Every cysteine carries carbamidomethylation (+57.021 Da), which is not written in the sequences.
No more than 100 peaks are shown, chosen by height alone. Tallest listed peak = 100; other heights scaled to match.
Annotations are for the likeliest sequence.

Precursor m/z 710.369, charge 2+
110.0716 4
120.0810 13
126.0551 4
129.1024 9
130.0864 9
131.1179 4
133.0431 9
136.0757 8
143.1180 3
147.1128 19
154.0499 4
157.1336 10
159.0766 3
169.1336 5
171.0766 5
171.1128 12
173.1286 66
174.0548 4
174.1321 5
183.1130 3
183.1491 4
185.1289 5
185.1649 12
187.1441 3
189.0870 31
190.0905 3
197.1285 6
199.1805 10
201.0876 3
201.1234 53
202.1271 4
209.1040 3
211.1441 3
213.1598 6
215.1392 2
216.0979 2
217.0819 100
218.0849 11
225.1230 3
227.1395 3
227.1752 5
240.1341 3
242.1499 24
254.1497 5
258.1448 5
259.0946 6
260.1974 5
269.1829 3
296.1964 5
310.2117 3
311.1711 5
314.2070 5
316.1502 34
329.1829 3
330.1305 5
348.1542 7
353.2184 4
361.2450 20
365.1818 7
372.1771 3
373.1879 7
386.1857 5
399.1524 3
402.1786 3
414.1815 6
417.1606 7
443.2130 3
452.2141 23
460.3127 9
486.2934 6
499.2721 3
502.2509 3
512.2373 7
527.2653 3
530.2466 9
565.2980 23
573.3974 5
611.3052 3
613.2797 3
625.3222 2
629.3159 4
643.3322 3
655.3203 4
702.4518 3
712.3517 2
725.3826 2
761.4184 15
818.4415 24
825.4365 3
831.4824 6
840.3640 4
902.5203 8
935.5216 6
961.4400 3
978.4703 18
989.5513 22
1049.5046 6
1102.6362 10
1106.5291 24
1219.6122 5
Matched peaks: 147.11 y1, 365.18 y2, 452.21 y3, 565.30 y4, 761.42 y6, 818.44 y7, 978.47 y8, 1049.50 y9, 1106.53 y10, 1219.61 y11, 201.12 b2, 314.21 b3, 129.10 y1-H2O, 130.09 y1-NH3, 348.15 y2-NH3, 961.44 y8-NH3, 183.11 b2-H2O, 296.20 b3-H2O, 353.22 b4-H2O, 173.13 a2, 242.15 internal LGA, 254.15 internal GPV, 310.21 internal PVL, 402.18 internal LGAC, 414.18 internal CGPV, 133.04 imm C(cam), 174.13 a2 iso1, 202.13 b2 iso1
Putative peptide: SLLGACGPVLSW[Dioxidation]K [90%]
Mods: dioxidation on W12; Matched intensity: 42%; Backbone bonds with an ion: 10 of 12; Residues the ladder does not order: S1-L2, P8-V9

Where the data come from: The study's record names Spodoptera frugiperda and Trichoplusia ni. Conditions of this sample: strain: Sf21; material: cells; extract: tryptic peptides, high pH reversed-phase prefractionated; method: MaxQuant Andromeda peak list, HCD FTMS. Proteolysis: trypsin. The peak lists were processed by MaxQuant, which moves fragments of known charge to their 1+ m/z.